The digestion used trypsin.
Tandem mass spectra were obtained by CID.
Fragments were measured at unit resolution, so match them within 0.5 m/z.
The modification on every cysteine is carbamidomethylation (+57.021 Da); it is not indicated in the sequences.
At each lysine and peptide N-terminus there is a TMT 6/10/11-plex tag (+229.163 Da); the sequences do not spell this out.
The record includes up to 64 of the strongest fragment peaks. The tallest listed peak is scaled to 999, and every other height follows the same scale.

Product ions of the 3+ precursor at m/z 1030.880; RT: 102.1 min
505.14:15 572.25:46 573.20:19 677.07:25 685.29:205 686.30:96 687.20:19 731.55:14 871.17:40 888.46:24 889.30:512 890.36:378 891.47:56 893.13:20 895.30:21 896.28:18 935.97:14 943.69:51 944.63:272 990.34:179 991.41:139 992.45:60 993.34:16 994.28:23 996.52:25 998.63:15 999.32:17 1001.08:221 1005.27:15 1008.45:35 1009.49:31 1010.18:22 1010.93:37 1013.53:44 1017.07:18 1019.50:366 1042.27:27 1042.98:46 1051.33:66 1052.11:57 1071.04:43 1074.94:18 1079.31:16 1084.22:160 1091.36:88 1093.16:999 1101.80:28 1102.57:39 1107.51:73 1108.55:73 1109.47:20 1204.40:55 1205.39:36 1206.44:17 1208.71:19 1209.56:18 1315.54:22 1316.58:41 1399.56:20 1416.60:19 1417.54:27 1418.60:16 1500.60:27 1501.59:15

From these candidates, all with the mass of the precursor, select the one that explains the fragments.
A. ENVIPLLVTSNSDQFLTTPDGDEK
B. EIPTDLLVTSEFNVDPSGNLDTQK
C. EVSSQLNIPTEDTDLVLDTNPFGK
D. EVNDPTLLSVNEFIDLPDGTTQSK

A - ENVIPLLVTSNSDQFLTTPDGDEK.

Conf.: 99%
Explained peaks: 677.07 (y4+), 889.30 (y6+), 990.34 (y7+), 1091.36 (y8+), 1204.40 (y9+), 572.25 (b3+), 685.29 (b4+), 895.30 (b6+), 1008.45 (b7+), 1107.51 (b8+), 573.20 (b3+ M+1), 686.30 (b4+ M+1), 991.41 (y7+ M+1), 1205.39 (y9+ M+1)